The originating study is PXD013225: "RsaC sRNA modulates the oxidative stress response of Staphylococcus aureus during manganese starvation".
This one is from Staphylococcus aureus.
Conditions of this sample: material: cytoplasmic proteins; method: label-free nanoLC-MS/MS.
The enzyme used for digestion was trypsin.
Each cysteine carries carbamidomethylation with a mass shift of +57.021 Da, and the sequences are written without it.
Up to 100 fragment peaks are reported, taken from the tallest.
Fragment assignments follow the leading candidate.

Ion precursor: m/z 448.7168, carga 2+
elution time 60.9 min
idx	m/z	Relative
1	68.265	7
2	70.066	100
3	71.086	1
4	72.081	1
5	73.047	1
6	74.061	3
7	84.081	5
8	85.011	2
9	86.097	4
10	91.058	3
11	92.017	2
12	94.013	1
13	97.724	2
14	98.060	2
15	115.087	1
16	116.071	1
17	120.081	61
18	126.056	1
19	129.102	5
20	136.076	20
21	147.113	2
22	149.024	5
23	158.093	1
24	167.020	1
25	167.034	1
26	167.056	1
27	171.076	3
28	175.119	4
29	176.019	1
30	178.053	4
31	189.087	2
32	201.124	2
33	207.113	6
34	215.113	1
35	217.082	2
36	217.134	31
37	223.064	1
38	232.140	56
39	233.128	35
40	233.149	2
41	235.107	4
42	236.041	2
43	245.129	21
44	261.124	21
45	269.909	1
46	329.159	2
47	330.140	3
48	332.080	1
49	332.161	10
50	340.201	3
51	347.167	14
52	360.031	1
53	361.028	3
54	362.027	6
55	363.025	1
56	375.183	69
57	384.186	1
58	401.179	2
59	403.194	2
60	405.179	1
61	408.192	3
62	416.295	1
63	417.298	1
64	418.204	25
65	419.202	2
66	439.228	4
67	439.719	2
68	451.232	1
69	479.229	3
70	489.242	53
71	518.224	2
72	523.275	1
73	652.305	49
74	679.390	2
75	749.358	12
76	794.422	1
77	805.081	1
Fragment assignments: 175.119 (y1); 232.140 (y2); 347.167 (y3); 418.204 (y4); 489.242 (y5); 652.305 (y6); 749.358 (y7); 375.183 (y7++); 245.129 (b2); 408.192 (b3); 479.229 (b4); 158.093 (y1-NH3); 215.113 (y2-NH3); 329.159 (y3-H2O); 330.140 (y3-NH3); 401.179 (y4-NH3); 217.134 (a2); 451.232 (a4); 207.113 (int(YA-CO)); 233.128 (int(PY-CO)); 235.107 (int(YA)); 261.124 (int(PY)); 332.161 (int(PYA)); 403.194 (int(PYAA)); 518.224 (int(PYAAN(+0.98))); 70.066 (immonium P); 120.081 (immonium F); 136.076 (immonium Y)
Sequences that fit:
* FPYAAN(+0.98)GR (99%)
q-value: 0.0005
Measured neutral mass: 895.419 Da